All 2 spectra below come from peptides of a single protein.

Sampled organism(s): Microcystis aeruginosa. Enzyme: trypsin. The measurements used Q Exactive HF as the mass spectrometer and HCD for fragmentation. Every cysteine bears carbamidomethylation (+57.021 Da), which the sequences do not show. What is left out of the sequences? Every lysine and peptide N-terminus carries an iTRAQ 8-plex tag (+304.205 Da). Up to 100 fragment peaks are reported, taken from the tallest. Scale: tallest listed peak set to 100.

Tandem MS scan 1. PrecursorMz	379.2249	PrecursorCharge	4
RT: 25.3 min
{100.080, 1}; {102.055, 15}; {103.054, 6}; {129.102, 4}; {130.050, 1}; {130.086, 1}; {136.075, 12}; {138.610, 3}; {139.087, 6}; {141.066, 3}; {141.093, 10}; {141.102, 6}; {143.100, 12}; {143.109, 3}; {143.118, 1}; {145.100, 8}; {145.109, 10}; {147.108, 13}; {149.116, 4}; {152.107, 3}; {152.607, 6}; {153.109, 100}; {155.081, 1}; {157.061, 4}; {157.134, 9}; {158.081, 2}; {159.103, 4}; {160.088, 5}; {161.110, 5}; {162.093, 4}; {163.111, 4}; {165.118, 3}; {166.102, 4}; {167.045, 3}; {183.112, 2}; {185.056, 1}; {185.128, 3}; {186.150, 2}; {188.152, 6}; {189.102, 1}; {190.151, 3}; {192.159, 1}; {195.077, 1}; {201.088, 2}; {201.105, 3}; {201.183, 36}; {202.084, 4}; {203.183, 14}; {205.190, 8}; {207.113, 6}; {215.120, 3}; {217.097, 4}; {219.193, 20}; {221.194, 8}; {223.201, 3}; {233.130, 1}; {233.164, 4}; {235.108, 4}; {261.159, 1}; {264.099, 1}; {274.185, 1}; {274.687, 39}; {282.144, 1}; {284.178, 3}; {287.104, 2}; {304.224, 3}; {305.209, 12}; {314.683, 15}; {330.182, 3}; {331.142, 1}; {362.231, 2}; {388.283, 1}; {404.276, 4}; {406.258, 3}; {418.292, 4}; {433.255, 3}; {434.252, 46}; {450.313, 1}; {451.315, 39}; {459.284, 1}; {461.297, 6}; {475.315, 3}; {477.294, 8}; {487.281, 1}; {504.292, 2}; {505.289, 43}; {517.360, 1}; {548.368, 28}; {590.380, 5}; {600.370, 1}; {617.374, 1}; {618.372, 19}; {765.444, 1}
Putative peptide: EALFSNPK
Probability: 99%
Also possible: none
Peak assignments:
- y1, 451.315
- y2, 548.368
- y2 2+, 274.687
- b1, 434.252
- b2, 505.289
- b3, 618.372
- b4, 765.444
- b2-H2O, 487.281
- a1, 406.258
- a2, 477.294
- a3, 590.380
- imm(E), 102.055
- cleaved tag, 305.209

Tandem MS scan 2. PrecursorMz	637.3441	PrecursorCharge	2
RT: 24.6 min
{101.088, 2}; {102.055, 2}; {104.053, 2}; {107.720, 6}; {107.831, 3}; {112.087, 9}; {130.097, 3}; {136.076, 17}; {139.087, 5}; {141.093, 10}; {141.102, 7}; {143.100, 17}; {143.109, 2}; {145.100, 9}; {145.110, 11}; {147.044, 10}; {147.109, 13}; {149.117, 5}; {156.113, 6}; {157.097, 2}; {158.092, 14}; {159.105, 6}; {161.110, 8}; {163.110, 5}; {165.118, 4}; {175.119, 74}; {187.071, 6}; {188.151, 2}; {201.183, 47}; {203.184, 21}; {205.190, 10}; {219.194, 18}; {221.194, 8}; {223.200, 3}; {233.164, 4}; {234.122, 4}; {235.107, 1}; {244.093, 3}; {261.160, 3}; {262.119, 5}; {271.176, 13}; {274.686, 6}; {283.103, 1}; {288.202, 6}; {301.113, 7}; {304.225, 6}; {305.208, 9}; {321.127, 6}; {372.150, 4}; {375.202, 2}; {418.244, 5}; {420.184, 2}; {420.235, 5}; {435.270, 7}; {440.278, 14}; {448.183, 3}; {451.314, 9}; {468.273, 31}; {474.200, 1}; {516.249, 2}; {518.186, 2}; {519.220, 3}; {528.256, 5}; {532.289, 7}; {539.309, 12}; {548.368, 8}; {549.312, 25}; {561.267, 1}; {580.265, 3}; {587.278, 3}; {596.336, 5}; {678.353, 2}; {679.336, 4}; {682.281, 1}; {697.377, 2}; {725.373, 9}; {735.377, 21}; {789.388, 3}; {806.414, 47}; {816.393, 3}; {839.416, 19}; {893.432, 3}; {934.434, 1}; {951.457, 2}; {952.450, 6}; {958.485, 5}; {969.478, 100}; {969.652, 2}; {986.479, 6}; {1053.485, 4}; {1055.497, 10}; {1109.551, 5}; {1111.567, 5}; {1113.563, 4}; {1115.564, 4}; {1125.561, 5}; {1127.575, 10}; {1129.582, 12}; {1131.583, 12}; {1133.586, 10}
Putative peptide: YAGENFLR
Probability: 99%
Also possible: none
Peak assignments:
- y1, 175.119
- y2, 288.202
- y3, 435.270
- y4, 549.312
- y5, 678.353
- y6, 735.377
- y7, 806.414
- b1, 468.273
- b2, 539.309
- b3, 596.336
- b4, 725.373
- b5, 839.416
- b6, 986.479
- y1-NH3, 158.092
- y2-NH3, 271.176
- y3-NH3, 418.244
- y4-NH3, 532.289
- y7-NH3, 789.388
- a1, 440.278
- a4, 697.377
- a6, 958.485
- GE internal, 187.071
- FL-CO internal, 233.164
- NF-CO internal, 234.122
- EN internal, 244.093
- FL internal, 261.160
- NF internal, 262.119
- GEN-H2O internal, 283.103
- GEN internal, 301.113
- AGEN internal, 372.150
- NFL internal, 375.202
- GENF internal, 448.183
- imm(E), 102.055
- imm(R-NH3), 112.087
- imm(Y), 136.076
- cleaved tag, 305.208

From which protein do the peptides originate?
Fructose-1,6-bisphosphate aldolase (fbaA, B0JLP5).

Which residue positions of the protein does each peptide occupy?
YAGENFLR (56-63), EALFSNPK (290-297).

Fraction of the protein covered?
4% of the protein: 16 of 359 residues.